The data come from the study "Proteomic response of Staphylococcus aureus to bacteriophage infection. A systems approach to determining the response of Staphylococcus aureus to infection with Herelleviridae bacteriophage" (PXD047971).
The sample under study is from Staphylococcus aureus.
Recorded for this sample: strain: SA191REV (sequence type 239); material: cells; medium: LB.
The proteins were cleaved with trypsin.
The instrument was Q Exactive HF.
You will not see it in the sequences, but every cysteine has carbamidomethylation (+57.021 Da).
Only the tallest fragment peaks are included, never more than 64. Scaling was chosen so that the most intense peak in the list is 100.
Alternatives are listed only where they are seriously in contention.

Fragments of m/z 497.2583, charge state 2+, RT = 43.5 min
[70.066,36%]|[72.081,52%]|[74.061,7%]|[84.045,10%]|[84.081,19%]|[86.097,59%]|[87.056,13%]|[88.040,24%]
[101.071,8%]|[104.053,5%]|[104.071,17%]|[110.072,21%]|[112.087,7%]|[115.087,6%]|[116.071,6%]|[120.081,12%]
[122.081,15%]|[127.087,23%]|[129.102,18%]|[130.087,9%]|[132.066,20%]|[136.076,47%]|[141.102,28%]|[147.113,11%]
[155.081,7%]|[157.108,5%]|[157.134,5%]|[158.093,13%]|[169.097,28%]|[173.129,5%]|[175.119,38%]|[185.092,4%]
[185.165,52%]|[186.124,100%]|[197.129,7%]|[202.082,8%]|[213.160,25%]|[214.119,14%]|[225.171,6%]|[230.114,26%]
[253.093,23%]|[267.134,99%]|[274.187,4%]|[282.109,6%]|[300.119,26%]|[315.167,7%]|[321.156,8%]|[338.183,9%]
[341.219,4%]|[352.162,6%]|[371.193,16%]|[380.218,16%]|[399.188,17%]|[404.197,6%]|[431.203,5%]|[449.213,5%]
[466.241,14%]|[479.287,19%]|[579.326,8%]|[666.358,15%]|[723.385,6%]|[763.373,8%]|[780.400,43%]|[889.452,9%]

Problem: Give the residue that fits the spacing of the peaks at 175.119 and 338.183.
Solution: Delta = 163.064; match: tyrosine (Y) (residue mass 163.063).

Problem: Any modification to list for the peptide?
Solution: No.

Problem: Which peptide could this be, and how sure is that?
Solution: NVNSIQYR
Probability: 99%
Lower-ranked matches: nothing close

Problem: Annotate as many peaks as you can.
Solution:
| m/z | ion |
|---|---|
| 72.081 | imm V |
| 84.045 | imm Q-17 |
| 86.097 | imm L/I |
| 87.056 | a1 |
| 101.071 | imm Q |
| 112.087 | imm R-17 |
| 136.076 | imm Y |
| 157.108 | y1-18 |
| 158.093 | y1-17 |
| 175.119 | y1 |
| 186.124 | a2 |
| 214.119 | b2 |
| 315.167 | internal NSI |
| 321.156 | y2-17 |
| 338.183 | y2 |
| 449.213 | y3-17 |
| 466.241 | y3 |
| 579.326 | y4 |
| 666.358 | y5 |
| 763.373 | y6-17 |
| 780.400 | y6 |

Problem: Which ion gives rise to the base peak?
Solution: m/z 186.124 is assigned as a2, that is, the first 2 residues (NV), charge 1+, minus CO.

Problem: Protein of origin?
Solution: NAD kinase (nadK, P65776), residues 231 to 238.

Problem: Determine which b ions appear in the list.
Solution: b2.

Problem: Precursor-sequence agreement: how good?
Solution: Since the calculated m/z is 497.2592, the error works out to -1.9 ppm.